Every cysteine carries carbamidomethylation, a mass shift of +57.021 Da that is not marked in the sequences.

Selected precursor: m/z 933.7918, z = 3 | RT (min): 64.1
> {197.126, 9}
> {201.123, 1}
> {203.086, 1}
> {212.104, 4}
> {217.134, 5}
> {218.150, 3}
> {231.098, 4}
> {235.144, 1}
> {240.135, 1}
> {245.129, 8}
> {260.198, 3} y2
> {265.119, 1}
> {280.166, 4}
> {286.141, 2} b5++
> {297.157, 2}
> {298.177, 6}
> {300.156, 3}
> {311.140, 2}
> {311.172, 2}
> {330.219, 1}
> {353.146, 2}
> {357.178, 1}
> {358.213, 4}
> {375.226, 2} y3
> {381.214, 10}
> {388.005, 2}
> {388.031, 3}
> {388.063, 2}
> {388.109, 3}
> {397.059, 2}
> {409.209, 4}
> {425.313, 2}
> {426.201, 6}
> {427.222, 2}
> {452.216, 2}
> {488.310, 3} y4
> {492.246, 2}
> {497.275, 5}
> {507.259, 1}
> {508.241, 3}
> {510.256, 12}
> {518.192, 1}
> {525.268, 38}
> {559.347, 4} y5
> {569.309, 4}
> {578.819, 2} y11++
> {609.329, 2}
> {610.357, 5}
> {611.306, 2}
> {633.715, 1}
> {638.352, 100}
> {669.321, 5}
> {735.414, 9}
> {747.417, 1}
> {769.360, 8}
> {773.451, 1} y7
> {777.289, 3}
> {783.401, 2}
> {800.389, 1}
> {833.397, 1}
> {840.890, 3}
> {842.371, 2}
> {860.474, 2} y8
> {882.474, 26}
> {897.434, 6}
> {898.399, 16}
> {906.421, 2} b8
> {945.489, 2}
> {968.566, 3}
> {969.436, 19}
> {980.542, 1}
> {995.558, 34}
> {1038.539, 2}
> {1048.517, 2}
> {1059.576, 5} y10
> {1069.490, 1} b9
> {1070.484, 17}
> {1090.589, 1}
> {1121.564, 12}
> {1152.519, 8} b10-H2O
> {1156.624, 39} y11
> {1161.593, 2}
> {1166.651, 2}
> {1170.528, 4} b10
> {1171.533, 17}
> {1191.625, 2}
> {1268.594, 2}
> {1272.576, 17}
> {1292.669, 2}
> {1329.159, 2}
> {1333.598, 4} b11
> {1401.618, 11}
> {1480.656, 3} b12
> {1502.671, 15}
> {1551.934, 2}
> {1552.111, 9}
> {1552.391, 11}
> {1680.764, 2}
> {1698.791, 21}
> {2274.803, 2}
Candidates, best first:
1. SEEKPSFTYTYFYPAQSDVAIDIK, probability 0.90
Modifications: none; Molecular formula: C130H187N27O42; Monoisotopic mass: 2798.3327 Da; Matched intensity: 13%; Backbone bonds with an ion: 14 of 23; Source protein: Inner membrane protein CreD (FUT82_03580, A0A0B7GZY7); Neutral mass: 2798.354 Da

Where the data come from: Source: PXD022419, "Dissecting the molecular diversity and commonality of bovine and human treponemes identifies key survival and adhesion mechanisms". Sample details: organism: Treponema phagedenis; material: cell pellet. Enzyme used for proteolysis: trypsin. Measured on Q Exactive.